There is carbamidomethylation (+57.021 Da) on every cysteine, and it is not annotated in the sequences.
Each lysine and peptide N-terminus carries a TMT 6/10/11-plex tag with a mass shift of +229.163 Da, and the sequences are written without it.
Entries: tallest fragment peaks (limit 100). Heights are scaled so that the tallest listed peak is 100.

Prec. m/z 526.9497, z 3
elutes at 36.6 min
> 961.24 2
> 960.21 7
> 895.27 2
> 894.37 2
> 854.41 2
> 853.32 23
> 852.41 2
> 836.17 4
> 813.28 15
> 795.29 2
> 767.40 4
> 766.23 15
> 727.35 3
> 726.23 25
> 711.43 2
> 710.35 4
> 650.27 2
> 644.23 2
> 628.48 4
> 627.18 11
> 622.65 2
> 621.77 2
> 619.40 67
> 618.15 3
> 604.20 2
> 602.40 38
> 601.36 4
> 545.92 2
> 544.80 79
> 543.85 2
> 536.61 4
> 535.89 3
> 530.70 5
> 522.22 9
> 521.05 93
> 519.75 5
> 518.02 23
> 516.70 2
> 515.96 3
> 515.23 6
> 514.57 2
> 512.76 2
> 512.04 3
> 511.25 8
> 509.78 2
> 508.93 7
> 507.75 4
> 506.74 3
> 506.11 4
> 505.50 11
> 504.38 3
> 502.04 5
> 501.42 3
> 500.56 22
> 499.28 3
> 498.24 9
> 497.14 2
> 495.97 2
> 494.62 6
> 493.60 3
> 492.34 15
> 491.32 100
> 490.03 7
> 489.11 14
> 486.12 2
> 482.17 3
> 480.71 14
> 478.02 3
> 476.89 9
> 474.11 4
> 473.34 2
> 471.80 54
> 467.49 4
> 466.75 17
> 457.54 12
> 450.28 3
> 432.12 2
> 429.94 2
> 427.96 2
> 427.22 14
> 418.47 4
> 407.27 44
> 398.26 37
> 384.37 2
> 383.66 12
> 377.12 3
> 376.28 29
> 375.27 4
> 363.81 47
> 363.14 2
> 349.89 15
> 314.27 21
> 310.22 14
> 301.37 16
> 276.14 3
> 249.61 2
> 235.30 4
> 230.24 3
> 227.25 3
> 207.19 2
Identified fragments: 376.28 y1 +K, 491.32 y2 +D, 619.40 y3 +Q, 310.22 y3^2+, 766.23 y4 +F, 383.66 y4^2+, 853.32 y5 +S, 427.22 y5^2+, 476.89 y6^2+ +V, 498.24 b2 +MH, 627.18 b3 +E, 314.27 b3^2+, 726.23 b4 +V, 363.81 b4^2+, 813.28 b5 +S, 407.27 b5^2+, 480.71 b6^2+ +F, 544.80 b7^2+ +Q, 602.40 b8^2+ +D, 398.26 b5-18^2+, 471.80 b6-18^2+, 521.05 p-18^3+, 377.12 y1 isotope, 492.34 y2 isotope, 499.28 b2 isotope, 727.35 b4 isotope, 767.40 y4 isotope, 854.41 y5 isotope
Candidate: MHEVSFQDK - 99%
PTMs: only the fixed ones
Molecular formula: C64[13C]8H113N15[15N]2O20S
Precursor error: -0.3 ppm
Bonds covered: 7 of 8
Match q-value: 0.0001
Stretches of unproven order: M1-H2

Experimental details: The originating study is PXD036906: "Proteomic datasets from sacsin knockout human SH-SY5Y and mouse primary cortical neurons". Organism of origin: Mus musculus. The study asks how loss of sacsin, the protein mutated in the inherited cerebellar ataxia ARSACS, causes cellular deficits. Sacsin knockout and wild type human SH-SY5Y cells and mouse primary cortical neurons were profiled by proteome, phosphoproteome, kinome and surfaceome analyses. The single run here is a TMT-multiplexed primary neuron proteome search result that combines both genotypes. Digestion enzyme: trypsin. MS2 fragmentation method: CID. The fragment scans are low resolution (about ±0.5 m/z).